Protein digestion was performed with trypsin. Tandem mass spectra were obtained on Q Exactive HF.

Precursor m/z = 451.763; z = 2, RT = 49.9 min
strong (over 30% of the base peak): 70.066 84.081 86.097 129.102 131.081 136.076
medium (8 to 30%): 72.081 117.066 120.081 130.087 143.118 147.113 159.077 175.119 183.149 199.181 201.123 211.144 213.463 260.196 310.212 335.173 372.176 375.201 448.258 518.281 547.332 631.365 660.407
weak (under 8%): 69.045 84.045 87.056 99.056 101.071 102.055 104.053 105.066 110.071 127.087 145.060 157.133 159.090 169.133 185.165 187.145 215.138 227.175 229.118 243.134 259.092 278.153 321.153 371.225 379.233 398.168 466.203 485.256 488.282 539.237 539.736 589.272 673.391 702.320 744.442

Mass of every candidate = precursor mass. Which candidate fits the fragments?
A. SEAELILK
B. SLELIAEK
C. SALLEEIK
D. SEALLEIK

Pick C, SALLEEIK. How many b and y ions does each candidate match? 2 for A, 2 for B, 6 for C and 2 for D.

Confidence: confident
Assigned peaks: 86.10 (Imm-L/I) | 131.08 (a2) | 84.08 (Imm-K-NH3) | 129.10 (y1-H2O) | 147.11 (y1) | 130.09 (y1-NH3) | 159.08 (b2) | 631.37 (y5) | 260.20 (y2) | 372.18 (internal LEE) | 518.28 (y4) | 744.44 (y6) | 102.06 (Imm-E) | 84.05 (Imm-E-H2O) | 485.26 (internal LLEE) | 371.23 (y3-H2O)